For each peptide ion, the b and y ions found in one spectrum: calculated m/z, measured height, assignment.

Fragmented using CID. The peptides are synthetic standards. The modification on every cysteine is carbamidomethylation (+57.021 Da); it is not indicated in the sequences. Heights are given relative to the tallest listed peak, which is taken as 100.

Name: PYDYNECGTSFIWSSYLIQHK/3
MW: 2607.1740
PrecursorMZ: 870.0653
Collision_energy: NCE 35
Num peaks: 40
261.123 4 b2
263.161 3 y4^2
284.172 3 y2
319.703 3 y5^2
376.150 9 b3
401.235 4 y6^2
412.230 5 y3
444.751 5 y7^2
488.267 13 y8^2
525.314 13 y4
539.214 8 b4
581.306 9 y9^2
637.848 8 y10^2
638.398 23 y5
653.257 5 b5
711.382 14 y11^2
754.898 16 y12^2
782.299 21 b6
801.462 10 y6
805.422 23 y13^2
833.933 35 y14^2
888.494 23 y7
913.948 47 y15^2
942.330 17 b7
975.526 45 y8
978.470 21 y16^2
999.351 3 b8
1035.491 16 y17^2
1100.399 9 b9
1117.023 31 y18^2
1161.605 47 y9
1174.536 100 y19^2
1187.431 13 b10
1231.542 10 b20^2
1256.068 10 y20^2
1274.689 9 y10
1334.499 16 b11
1421.758 3 y11
1447.583 17 b12
1508.790 1 y12

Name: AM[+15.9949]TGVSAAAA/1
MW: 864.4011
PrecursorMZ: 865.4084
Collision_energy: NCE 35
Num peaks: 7
476.217 8 b5
546.288 2 y7
563.249 3 b6
634.286 15 b7
647.336 15 y8
705.324 52 b8
776.361 100 b9

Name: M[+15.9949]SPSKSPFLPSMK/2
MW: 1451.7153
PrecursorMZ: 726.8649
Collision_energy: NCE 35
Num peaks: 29
235.075 4 b2
278.153 6 y2
361.699 3 y6^2
365.185 4 y3
366.173 1 b7^2
410.225 1 y7^2
419.159 4 b4
462.238 83 y4
496.250 3 b9^2
517.789 6 y9^2
544.776 4 b10^2
547.254 7 b5
561.305 9 y10^2
575.322 11 y5
588.292 4 b11^2
609.831 100 y11^2
634.286 17 b6
653.812 14 b12^2
819.443 54 y7
878.408 9 b8
906.475 51 y8
991.492 56 b9
1034.570 10 y9
1088.544 1 b10
1121.602 7 y10
1175.577 3 b11
1218.655 29 y11
1305.687 3 y12
1306.617 10 b12

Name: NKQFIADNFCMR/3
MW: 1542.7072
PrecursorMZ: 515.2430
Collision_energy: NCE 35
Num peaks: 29
175.119 19 y1
233.599 6 y3^2
243.145 6 b2
259.640 2 b4^2
306.159 20 y2
307.133 14 y4^2
316.182 39 b5^2
351.700 44 b6^2
364.154 12 y5^2
371.204 12 b3
409.214 39 b7^2
421.668 27 y6^2
457.186 89 y7^2
466.190 100 y3
518.272 12 b4
539.769 33 b9^2
587.263 17 y9^2
613.258 44 y4
619.785 11 b10^2
631.356 95 b5
651.292 11 y10^2
685.305 23 b11^2
702.393 22 b6
715.339 14 y11^2
727.301 20 y5
817.420 12 b7
842.328 36 y6
913.365 28 y7
931.463 6 b8

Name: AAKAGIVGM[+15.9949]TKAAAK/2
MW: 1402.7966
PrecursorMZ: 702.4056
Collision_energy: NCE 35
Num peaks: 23
342.214 38 b4
360.224 31 y4
399.235 15 b5
512.319 77 b6
522.797 15 b11^2
558.316 15 b12^2
567.321 38 y12^2
589.367 15 y6
593.834 38 b13^2
611.388 92 b7
629.353 100 b14^2
631.368 77 y13^2
666.887 15 y14^2
668.409 23 b8
793.424 92 y8
892.492 92 y9
1005.576 23 y10
1044.587 23 b11
1062.598 69 y11
1115.624 8 b12
1133.635 46 y12
1186.661 15 b13
1257.698 46 b14

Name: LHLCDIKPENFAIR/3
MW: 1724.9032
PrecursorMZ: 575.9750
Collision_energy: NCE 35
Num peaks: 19
251.150 15 b2
364.234 7 b3
423.727 21 y7^2
487.775 5 y8^2
506.309 1 y4
524.265 1 b4
544.317 42 y9^2
553.787 1 b9^2
601.830 2 y10^2
620.352 4 y5
639.292 26 b5
681.845 24 y11^2
738.387 100 y12^2
749.394 2 y6
752.376 11 b6
806.917 3 y13^2
846.447 33 y7
880.471 4 b7
974.542 1 y8

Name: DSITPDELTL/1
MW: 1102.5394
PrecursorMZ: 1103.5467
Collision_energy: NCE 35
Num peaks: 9
475.276 1 y4
629.278 2 b6
687.356 100 y6
758.320 15 b7
788.404 51 y7
871.404 59 b8
901.488 9 y8
972.452 62 b9
988.520 2 y9

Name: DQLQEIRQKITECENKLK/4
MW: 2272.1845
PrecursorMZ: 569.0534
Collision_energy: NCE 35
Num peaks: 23
244.093 18 b2
357.177 4 b3
396.208 6 y6^2
442.235 2 b7^2
485.235 2 b4
502.335 4 y4
511.253 6 y8^2
516.284 6 y12^3
548.279 6 b13^3
553.979 14 y13^3
591.293 6 b14^3
596.993 18 y14^3
631.377 4 y5
639.679 32 y15^3
672.006 34 b16^3
677.378 100 b11^2
695.872 2 y11^2
709.700 2 b17^3
720.060 4 y17^3
741.899 4 b12^2
886.436 6 b14^2
894.985 4 y14^2
943.457 2 b15^2

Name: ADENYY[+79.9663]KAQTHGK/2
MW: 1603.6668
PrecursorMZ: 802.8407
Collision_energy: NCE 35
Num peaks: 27
316.114 2 b3
341.193 11 y3
385.219 2 y7^2
430.157 6 b4
442.241 21 y4
506.734 3 y8^2
570.299 16 y5
582.224 2 b9^2
588.266 11 y9^2
593.220 12 b5
632.748 4 b10^2
641.337 38 y6
645.287 40 y10^2
701.277 69 b11^2
709.809 100 y11^2
729.788 14 b12^2
767.322 9 y12^2
769.432 25 y7
836.250 9 b6
964.345 5 b7
1012.461 29 y8
1035.382 12 b8
1163.441 21 b9
1175.525 13 y9
1264.488 6 b10
1289.567 2 y10
1401.547 9 b11

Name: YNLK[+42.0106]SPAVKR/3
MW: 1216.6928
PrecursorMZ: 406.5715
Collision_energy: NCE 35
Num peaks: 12
175.119 2 y1
278.114 27 b2
285.690 4 y5^2
329.206 19 y6^2
391.198 8 b3
402.282 2 y3
414.259 16 y7^2
470.801 100 y8^2
527.822 33 y9^2
561.303 2 b4
570.372 6 y5
657.404 2 y6